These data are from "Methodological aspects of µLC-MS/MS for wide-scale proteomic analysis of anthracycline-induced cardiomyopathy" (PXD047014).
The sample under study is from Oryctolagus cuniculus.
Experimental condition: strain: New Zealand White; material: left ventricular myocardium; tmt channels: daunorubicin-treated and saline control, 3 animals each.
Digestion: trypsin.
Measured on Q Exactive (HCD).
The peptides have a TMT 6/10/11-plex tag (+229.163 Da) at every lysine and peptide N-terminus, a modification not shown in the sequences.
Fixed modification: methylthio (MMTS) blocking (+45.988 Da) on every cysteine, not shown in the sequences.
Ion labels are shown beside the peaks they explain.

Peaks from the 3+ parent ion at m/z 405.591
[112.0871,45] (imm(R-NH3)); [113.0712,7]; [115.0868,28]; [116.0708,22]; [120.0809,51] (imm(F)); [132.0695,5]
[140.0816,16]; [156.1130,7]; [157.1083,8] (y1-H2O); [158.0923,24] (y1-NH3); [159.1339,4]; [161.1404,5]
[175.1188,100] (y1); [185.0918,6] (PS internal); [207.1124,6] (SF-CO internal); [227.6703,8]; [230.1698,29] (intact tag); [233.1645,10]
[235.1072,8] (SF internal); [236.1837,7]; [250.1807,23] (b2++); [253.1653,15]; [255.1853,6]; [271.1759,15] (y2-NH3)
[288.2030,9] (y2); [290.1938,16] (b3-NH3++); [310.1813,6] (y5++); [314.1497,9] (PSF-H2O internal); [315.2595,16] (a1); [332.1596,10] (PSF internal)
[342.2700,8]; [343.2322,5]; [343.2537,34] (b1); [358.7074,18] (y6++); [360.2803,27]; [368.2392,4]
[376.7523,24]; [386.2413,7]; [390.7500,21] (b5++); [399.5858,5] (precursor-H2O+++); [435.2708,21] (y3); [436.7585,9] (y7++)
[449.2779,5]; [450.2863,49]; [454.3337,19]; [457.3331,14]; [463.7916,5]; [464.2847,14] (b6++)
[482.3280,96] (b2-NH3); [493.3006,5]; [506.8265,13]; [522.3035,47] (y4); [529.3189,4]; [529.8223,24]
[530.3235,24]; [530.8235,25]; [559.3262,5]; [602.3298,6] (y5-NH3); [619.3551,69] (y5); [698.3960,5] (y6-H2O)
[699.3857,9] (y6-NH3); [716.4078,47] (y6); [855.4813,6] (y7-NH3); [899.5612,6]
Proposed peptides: {"LRPPSFLR": "99%"}
Molecular formula: C54[13C]4H96N15[15N]O12; Theoretical neutral mass: 1213.7498 Da; Share of listed intensity explained: 66%; Bonds covered: 7 of 7; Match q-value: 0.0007; Protein's organism: Oryctolagus cuniculus; Order not shown by the fragments: none